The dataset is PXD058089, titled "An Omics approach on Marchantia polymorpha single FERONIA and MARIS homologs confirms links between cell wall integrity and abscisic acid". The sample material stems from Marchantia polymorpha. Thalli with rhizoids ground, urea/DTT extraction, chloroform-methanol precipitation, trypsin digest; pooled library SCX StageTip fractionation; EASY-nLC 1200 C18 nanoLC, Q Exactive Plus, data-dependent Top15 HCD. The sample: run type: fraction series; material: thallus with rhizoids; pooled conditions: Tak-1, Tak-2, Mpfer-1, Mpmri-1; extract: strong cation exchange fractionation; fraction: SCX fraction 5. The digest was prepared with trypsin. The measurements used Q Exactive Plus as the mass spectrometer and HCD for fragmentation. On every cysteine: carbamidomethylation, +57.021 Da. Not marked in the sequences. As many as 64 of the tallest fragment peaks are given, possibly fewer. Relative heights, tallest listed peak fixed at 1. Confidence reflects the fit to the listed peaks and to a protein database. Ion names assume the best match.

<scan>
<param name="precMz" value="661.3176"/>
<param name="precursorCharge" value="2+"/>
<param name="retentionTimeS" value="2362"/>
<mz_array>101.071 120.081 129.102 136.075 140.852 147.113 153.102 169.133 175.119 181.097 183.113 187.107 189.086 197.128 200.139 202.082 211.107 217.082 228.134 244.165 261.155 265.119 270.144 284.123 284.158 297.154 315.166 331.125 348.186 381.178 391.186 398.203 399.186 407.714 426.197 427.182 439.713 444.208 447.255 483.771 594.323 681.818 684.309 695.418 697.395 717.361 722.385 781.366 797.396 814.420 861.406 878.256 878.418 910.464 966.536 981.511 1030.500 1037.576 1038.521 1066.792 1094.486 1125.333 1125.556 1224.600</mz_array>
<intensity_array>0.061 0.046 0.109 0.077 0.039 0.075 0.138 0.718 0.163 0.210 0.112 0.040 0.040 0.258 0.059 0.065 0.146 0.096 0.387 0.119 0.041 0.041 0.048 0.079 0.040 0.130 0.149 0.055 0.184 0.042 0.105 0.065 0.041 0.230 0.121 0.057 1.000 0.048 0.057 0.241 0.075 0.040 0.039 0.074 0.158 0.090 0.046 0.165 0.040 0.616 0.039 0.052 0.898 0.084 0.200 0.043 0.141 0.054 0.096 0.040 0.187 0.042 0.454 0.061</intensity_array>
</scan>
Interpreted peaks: immonium F = 120.081; y1 = 175.119; a2 = 200.139; b2-NH3 = 211.107; b2 = 228.134; b3-H2O = 297.154; b3 = 315.166; int. NSE = 331.125; y6(2+) = 391.186; y7-CH4SO(2+) = 407.714; b4-H2O = 426.197; b4-NH3 = 427.182; y7(2+) = 439.713; b4 = 444.208; y5 = 684.309; y6 = 781.366; y7-CH4SO = 814.420; y7 = 878.418; y9-CH4SO = 1030.500; y9 = 1094.486
Likeliest peptide: LNSEPPNM[Oxidation]TFR
Conf.: 90%
Formula: C56H88N16O19S
Calculated mass: 1320.6132 Da
Share of listed intensity explained: 50%
Backbone bonds with an ion: 6 of 10
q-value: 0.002